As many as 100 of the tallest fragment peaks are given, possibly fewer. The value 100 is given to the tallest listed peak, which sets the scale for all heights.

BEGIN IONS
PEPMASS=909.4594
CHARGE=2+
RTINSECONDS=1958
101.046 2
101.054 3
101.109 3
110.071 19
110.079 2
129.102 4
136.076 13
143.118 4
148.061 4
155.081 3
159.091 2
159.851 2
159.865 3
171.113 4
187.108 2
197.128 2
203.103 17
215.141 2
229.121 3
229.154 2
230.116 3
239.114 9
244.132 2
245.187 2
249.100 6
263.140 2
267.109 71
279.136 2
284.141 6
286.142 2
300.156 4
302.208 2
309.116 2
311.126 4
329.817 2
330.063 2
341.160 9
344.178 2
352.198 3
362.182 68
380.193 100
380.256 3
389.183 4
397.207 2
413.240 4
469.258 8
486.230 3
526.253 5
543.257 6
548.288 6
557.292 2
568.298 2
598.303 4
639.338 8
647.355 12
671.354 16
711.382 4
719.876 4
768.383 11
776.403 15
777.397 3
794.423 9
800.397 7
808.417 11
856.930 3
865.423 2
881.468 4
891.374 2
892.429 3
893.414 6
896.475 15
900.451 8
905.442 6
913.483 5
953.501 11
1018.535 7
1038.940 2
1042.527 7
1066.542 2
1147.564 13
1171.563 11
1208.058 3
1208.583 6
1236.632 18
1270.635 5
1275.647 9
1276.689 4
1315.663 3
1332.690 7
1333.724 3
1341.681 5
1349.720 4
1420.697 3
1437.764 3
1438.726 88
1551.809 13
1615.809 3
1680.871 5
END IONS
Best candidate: HEIPAVEELEKGPWPS, firm
PTMs: none; Elemental formula: C83H124N20O26; Monoisotopic mass: 1816.8996 Da; Error: +2.6 ppm; Bond coverage: 15 of 15; Protein: Dissimilatory sulfite reductase alpha subunit (SAMN02745219_00872, A0A1M6D9M2); Precursor neutral mass: 1816.904 Da; Termini: one end was not made by the enzyme; Order not shown by the fragments: none
Peaks accounted for: {"101.11": "K immonium", "110.07": "H immonium", "143.12": "internal AV-CO", "155.08": "internal GP", "159.09": "W immonium", "171.11": "internal AV", "203.10": "y2", "229.12": "internal VE", "239.11": "a2", "249.10": "b2-H2O", "267.11": "b2", "284.14": "internal PW", "300.16": "internal AVE", "341.16": "internal GPW", "352.20": "a3", "362.18": "b3-H2O", "380.19": "b3", "389.18": "y3", "397.21": "internal PAVE", "469.26": "internal KGPW", "486.23": "y4", "526.25": "internal PAVEE", "543.26": "y5", "548.29": "b5", "639.34": "internal PAVEEL", "647.36": "b6", "671.35": "y6", "719.88": "y13++", "776.40": "b7", "800.40": "y7", "808.42": "b14++", "856.93": "b15++", "900.45": "prec-H2O++", "905.44": "b8", "913.48": "y8", "1018.54": "b9", "1042.53": "y9", "1147.56": "b10", "1171.56": "y10", "1270.64": "y11", "1275.65": "b11", "1315.66": "b12-NH3", "1332.69": "b12", "1341.68": "y12", "1420.70": "y13-H2O", "1438.73": "y13", "1551.81": "y14", "1615.81": "b14", "1680.87": "y15"}

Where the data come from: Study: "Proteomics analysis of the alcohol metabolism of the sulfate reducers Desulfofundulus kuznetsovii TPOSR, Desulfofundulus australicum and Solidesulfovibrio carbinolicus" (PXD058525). Experimental condition: organism: Desulfofundulus kuznetsovii; strain: TPOSR; material: cells; genotype: wild type; treatment: electron donor: butanol; dose: 5 mM; medium: sulfate basal medium with cobalt and vitamin B12; time: mid-exponential phase; setting: 55 °C. Peptides were generated by digestion with trypsin. Mass spectrometer: Orbitrap Exploris 480. Fragmentation method: HCD.